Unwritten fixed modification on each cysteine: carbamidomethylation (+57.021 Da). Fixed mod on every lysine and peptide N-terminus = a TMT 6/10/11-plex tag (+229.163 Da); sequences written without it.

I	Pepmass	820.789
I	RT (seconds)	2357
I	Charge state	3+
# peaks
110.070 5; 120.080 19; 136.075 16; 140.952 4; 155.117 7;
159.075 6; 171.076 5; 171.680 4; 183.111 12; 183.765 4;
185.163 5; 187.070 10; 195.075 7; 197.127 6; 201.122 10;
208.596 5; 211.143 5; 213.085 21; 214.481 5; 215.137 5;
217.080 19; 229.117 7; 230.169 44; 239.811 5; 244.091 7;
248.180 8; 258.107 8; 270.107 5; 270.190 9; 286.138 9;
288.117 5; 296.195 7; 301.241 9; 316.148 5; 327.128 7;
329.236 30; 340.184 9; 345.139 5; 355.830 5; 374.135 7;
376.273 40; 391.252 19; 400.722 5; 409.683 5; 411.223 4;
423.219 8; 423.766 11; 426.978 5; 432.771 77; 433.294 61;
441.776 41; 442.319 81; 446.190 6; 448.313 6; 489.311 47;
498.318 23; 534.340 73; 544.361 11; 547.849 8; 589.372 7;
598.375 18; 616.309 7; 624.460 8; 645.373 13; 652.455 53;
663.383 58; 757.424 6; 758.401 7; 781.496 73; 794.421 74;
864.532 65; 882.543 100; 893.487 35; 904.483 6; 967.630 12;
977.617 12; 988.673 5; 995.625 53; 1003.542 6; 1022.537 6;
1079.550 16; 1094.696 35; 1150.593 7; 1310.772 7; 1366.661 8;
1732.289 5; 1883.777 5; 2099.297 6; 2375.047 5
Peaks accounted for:
mz,ion
159.075,internal TG
183.111,internal VT-H2O
187.070,internal DA
197.127,internal TL-H2O
201.122,internal VT
211.143,internal LP
215.137,internal TL
217.080,internal TD
229.117,internal EV
230.169,whole tag
244.091,internal DAG
258.107,internal AGE
270.107,internal TDA-H2O
286.138,internal GEV
288.117,internal TDA
301.241,a1+
316.148,internal VTD
329.236,b1+
340.184,internal PLE
345.139,internal TDAG
376.273,y1+
433.294,y2+
442.319,b2+
534.340,y3+
624.460,a4+
645.373,y4-H2O+
652.455,b4+
663.383,y4+
781.496,b5+
794.421,y5+
864.532,b6-H2O+
882.543,b6+
893.487,y6+
967.630,a7+
977.617,b7-H2O+
995.625,b7+
1022.537,y7+
1079.550,y8+
1094.696,b8+
1150.593,y9+
1310.772,b10+
1366.661,y11+
Best hit: VLPLETLVTDAGEVMETGK, 99%
Modified residues: only the fixed ones | Formula: C103[13C]8H188N22[15N]2O35S | Calculated monoisotopic mass: 2459.3599 Da | Explained intensity: 69% | Bonds covered: 16 of 18 | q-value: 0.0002 | Residues the ladder does not order: P3-L4, T9-D10

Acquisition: Digestion enzyme: trypsin. The peptide ions were fragmented by HCD.